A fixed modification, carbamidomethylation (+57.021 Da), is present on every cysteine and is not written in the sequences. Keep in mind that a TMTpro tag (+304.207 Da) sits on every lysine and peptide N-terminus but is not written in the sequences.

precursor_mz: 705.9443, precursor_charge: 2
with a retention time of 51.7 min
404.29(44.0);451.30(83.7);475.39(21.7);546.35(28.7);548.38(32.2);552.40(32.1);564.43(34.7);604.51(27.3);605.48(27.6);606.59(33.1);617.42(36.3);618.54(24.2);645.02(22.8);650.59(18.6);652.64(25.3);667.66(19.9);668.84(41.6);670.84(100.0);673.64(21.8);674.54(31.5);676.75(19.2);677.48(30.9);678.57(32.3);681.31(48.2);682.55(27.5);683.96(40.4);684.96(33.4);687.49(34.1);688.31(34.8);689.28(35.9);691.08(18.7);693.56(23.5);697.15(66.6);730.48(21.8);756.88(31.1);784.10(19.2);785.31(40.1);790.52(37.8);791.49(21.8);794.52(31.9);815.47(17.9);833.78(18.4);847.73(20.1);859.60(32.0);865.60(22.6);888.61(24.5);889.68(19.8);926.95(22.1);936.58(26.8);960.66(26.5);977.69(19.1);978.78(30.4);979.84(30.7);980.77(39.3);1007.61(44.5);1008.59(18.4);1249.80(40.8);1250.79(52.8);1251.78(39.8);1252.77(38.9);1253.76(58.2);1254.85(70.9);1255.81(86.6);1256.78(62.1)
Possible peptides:
1. VAAALETK (confidence 0.99)
Modified residues: only the fixed ones
Monoisotopic mass: 1409.8739 Da
Mass error: +0.1 ppm
Bonds covered: 7 of 7
Residues whose order the peaks leave open: none
Explained peaks: 451.30 (y1), 697.15 (prec-H2O++), 681.31 (y3), 1007.61 (y7), 404.29 (b1), 617.42 (b4), 552.40 (y2), 859.60 (b6), 794.52 (y4), 546.35 (b3), 936.58 (y6), 960.66 (b7), 865.60 (y5), 730.48 (b5), 475.39 (b2), 1008.59 (y7 iso1)

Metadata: Species: Homo sapiens. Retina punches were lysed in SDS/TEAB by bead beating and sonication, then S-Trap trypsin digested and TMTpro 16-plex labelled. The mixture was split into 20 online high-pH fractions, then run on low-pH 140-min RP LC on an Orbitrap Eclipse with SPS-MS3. Experimental condition: material: retina (macular punch inferior to fovea); mixed in multiplex: post-mortem interval 12 h and 18 h, 7 donors; fraction: high pH fraction 26% acetonitrile. The protein sample was treated with trypsin for digestion. Instrument: Orbitrap Eclipse; fragmentation: CID. MS2 resolution: low (0.5 m/z tolerance).